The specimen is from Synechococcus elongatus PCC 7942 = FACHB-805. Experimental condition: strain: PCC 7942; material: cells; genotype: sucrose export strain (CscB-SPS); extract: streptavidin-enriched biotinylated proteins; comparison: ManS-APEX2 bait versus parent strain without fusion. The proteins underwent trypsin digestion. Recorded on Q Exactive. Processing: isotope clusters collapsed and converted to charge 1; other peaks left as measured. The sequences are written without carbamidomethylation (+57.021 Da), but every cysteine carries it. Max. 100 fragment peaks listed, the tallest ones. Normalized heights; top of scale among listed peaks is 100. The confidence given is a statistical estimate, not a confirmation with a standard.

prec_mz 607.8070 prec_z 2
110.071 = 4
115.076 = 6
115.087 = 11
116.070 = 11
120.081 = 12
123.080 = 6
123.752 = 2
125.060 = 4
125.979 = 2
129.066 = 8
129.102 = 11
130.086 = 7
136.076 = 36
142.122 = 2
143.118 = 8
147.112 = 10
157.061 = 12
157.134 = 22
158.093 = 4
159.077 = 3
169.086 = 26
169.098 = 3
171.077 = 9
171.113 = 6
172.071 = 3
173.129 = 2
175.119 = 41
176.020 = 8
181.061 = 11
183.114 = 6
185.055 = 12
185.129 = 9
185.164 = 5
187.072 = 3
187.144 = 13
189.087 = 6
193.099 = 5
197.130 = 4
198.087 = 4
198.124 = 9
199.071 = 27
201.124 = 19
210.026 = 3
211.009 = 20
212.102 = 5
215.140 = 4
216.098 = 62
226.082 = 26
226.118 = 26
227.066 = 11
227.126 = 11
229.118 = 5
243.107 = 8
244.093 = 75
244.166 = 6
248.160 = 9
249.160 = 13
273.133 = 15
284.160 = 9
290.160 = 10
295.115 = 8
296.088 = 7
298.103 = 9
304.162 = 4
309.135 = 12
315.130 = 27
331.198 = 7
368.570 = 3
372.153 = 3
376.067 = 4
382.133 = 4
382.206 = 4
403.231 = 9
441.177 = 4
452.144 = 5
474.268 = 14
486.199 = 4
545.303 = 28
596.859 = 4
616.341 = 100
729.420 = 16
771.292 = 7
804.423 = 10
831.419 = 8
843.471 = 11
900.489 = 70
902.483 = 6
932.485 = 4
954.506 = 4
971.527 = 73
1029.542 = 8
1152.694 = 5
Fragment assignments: {"y1 +R": 175.119, "y2 +E": 304.162, "y3 +V": 403.231, "y4 +A": 474.268, "y5 +A": 545.303, "y6 +A": 616.341, "y7 +I": 729.420, "y8 +N": 843.471, "y9 +G": 900.489, "y10 +A": 971.527, "b2 +NE": 244.093, "b3 +A": 315.130, "b4 +G": 372.153, "b5 +N": 486.199, "y1-NH3": 158.093, "y10-NH3": 954.506, "b2-H2O": 226.082, "b2-NH3": 227.066, "b3-NH3": 298.103, "a2": 216.098, "int. AG": 129.066, "int. AV-CO": 143.118, "int. IA-CO": 157.134, "int. AV": 171.113, "int. GN": 172.071, "int. IA": 185.129, "int. VE-CO": 201.124, "int. VE": 229.118, "int. AGN": 243.107}
Peptide candidates:
- NEAGNIAAAVER (probable, 90%)
Mods: none
Formula: C49H83N17O19
Intensity explained: 56%
Cleavages seen: 10 of 11